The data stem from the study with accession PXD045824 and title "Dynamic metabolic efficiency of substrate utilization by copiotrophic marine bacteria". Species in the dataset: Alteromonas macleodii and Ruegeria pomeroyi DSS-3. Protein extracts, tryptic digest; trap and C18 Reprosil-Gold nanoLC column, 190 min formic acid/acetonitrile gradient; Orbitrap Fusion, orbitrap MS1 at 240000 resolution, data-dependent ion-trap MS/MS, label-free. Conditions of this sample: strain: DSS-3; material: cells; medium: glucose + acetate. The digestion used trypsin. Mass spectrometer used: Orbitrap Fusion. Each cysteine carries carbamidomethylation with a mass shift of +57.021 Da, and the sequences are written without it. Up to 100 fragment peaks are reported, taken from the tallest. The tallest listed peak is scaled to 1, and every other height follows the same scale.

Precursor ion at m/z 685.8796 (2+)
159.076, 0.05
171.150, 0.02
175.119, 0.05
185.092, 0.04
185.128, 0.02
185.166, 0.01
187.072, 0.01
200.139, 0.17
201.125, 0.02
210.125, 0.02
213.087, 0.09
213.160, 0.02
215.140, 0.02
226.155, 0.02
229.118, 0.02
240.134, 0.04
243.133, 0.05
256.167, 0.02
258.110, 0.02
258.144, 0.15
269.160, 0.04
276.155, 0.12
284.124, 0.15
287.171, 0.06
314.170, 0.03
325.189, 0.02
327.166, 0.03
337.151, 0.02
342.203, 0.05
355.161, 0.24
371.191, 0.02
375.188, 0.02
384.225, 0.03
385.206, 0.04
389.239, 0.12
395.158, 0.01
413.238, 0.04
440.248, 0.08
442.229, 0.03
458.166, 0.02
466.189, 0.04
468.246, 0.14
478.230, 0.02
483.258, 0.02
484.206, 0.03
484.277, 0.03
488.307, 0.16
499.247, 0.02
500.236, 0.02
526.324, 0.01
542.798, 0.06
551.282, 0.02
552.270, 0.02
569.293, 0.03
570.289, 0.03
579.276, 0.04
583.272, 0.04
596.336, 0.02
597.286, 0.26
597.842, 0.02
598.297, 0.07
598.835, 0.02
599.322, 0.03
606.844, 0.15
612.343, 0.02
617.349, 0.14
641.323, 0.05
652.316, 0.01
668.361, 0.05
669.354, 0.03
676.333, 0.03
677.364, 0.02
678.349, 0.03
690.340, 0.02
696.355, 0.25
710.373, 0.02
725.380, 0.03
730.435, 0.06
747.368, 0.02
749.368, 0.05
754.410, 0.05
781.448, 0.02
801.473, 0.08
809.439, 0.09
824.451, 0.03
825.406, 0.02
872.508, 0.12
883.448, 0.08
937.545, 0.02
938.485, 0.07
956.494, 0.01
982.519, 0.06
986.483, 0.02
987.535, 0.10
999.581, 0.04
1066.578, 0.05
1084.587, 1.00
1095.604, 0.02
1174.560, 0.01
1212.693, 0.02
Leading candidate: SAKPDAAIEVLEK
Confidence: very high, 99%
Mods: none
Molecular formula: C60H103N15O21
Intensity explained: 72%
Bond coverage: 10 of 12
Protein's organism: Ruegeria pomeroyi
Order taken from the database: S1-A2, E12-K13
Annotation:
159.08	b(2)
185.09	internal PD-CO
185.13	internal AI
185.17	internal VL-CO
187.07	internal DA
200.14	internal AK
201.13	internal EV-CO
213.09	internal PD
213.16	internal VL
215.14	internal IE-CO
226.16	internal KP
229.12	internal EV
243.13	internal IE
256.17	internal AAI
258.11	internal DAA
258.14	y(2)-H2O
269.16	b(3)-H2O
276.16	y(2)
284.12	internal PDA
287.17	b(3)
314.17	internal AIE
342.20	internal IEV
355.16	internal PDAA
371.19	internal DAAI
384.23	b(4)
385.21	internal AAIE
389.24	y(3)
413.24	internal AIEV
442.23	b(9)++
468.25	internal PDAAI
488.31	y(4)
499.25	b(5)
542.80	y(10)++
570.29	b(6)
597.29	internal PDAAIE
597.84	y(11)-H2O++
606.84	y(11)++
617.35	y(5)
641.32	b(7)
677.36	precursor-NH3++
730.44	y(6)
754.41	b(8)
801.47	y(7)
872.51	y(8)
883.45	b(9)
982.52	b(10)
987.54	y(9)
1066.58	y(10)-H2O
1084.59	y(10)
1095.60	b(11)
1212.69	y(11)